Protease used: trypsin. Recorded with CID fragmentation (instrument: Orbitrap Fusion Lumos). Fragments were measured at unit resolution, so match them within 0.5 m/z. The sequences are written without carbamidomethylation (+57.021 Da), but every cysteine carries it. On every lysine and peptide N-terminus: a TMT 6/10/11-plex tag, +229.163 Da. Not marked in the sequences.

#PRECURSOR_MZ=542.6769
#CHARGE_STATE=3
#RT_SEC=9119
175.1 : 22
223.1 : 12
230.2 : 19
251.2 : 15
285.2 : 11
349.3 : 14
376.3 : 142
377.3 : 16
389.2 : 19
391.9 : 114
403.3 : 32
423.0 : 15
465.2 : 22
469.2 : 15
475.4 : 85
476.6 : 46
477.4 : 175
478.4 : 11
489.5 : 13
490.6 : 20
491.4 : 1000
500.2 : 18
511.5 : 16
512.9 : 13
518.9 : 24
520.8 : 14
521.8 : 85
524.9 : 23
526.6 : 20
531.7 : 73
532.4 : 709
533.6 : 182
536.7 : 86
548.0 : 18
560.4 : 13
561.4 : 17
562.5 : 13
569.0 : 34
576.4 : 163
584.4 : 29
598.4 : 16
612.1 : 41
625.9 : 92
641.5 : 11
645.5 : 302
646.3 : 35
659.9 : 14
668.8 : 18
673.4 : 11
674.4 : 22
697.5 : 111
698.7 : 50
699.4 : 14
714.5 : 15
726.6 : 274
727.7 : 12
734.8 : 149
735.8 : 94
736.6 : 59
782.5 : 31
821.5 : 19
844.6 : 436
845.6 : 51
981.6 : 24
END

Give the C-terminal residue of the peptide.
K = lysine.

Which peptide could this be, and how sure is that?
1) PVSALFHIGVK (99%)

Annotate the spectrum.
[(491.4, "b7 2+"), (532.4, "y3"), (844.6, "b6"), (645.5, "y4"), (533.6, "y3 13C"), (576.4, "b9 2+"), (376.3, "y1"), (391.9, "y5 2+"), (697.5, "b5"), (625.9, "b10 2+"), (536.7, "p-H2O 3+"), (475.4, "y2"), (521.8, "y7 2+"), (845.6, "b6 13C"), (646.3, "y4 13C"), (782.5, "y5"), (584.4, "b4"), (981.6, "b7"), (377.3, "y1 13C")]

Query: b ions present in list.
b4, b5, b6, b7, b9 and b10.

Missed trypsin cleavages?
None.

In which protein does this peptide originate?
Inositol polyphosphate 5-phosphatase OCRL (OCRL, Q01968), residues 526 to 536.

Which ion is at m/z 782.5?
It is y5 at m/z 782.5: the last 5 residues (HIGVK), charge 1+.